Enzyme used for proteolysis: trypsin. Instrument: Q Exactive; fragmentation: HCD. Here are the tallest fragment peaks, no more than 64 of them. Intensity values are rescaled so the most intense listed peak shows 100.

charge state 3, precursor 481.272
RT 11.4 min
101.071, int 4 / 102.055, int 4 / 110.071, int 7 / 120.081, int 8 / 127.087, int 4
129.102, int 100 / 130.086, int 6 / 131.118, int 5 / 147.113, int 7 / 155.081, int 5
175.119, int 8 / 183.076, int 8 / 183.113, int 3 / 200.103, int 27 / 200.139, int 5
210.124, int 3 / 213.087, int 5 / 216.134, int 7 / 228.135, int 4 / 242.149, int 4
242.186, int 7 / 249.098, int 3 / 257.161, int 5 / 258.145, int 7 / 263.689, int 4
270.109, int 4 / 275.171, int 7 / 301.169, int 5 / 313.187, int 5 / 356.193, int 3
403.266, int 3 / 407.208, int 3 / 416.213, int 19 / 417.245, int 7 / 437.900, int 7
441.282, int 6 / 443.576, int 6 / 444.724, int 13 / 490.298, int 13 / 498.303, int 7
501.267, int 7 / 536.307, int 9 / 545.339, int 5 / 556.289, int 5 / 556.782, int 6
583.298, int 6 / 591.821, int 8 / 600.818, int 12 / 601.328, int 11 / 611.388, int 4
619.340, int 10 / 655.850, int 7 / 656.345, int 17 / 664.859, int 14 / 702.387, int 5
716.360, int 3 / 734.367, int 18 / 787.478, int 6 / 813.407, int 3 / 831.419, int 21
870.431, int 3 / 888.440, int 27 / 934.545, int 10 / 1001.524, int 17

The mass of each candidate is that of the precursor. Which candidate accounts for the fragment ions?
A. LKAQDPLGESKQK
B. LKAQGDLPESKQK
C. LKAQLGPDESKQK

C, sequence LKAQLGPDESKQK. The b and y ions that match come to 11 for A, 12 for B and 17 for C.

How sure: confident
Labelled peaks: Q immonium 101.071 | E immonium 102.055 | internal GP-CO 127.087 | y(1)-H2O 129.102 | y(1)-NH3 130.086 | y(1) 147.113 | internal GP 155.081 | internal AQ 200.103 | internal KA 200.139 | internal PD 213.087 | internal SK 216.134 | internal QL 242.149 | b(2) 242.186 | y(2)-H2O 257.161 | y(2)-NH3 258.145 | internal GPD 270.109 | y(2) 275.171 | y(5)-H2O²⁺ 301.169 | internal AQL 313.187 | y(3) 403.266 | y(7)-H2O²⁺ 407.208 | y(7)²⁺ 416.213 | b(4) 441.282 | y(12)³⁺ 443.576 | y(8)²⁺ 444.724 | y(4) 490.298 | y(9)²⁺ 501.267 | y(10)-H2O²⁺ 556.289 | y(10)-NH3²⁺ 556.782 | y(11)²⁺ 600.818 | y(5)-H2O 601.328 | b(6) 611.388 | y(5) 619.340 | y(12)-H2O²⁺ 655.850 | y(12)-NH3²⁺ 656.345 | y(12)²⁺ 664.859 | y(6)-H2O 716.360 | y(6) 734.367 | y(7)-H2O 813.407 | y(7) 831.419 | y(8)-H2O 870.431 | y(8) 888.440 | y(9) 1001.524